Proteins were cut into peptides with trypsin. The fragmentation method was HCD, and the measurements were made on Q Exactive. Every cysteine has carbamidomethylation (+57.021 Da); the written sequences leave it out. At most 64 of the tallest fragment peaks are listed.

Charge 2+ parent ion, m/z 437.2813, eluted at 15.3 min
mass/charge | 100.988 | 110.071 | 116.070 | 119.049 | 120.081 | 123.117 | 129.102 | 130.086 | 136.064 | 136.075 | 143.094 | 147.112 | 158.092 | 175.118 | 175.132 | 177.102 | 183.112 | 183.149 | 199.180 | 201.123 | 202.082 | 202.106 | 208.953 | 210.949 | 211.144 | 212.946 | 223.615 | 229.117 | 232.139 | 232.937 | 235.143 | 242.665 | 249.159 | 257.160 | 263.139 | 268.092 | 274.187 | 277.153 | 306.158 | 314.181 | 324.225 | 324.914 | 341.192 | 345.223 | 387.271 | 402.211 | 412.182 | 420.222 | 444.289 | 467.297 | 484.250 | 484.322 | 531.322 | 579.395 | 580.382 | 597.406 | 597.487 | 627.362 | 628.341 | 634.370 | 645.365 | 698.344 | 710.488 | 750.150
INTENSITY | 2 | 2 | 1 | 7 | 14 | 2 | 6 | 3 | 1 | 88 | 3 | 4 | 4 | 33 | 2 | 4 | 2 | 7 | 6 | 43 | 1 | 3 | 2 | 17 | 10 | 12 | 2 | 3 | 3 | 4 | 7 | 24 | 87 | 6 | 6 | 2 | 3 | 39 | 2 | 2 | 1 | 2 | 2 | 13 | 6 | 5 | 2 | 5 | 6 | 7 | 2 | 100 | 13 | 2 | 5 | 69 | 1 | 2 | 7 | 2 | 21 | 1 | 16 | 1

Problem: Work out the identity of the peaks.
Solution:
ion	m/z
y1	175.118
y2	274.187
y3	387.271
y4	484.322
y4^2	242.665
y5	597.406
y6	710.488
b2	277.153
y1-NH3	158.092
y2-NH3	257.160
y4-NH3	467.297
y5-NH3	580.382
a2	249.159
internal LP-CO	183.149
internal LP	211.144
internal LLP	324.225
imm. Y	136.075

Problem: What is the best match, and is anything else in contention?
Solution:
- YLLPLVR 99%

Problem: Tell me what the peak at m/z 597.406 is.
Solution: The ion y5 gives the peak at m/z 597.406; it corresponds to the last 5 residues (LPLVR), charge 1+.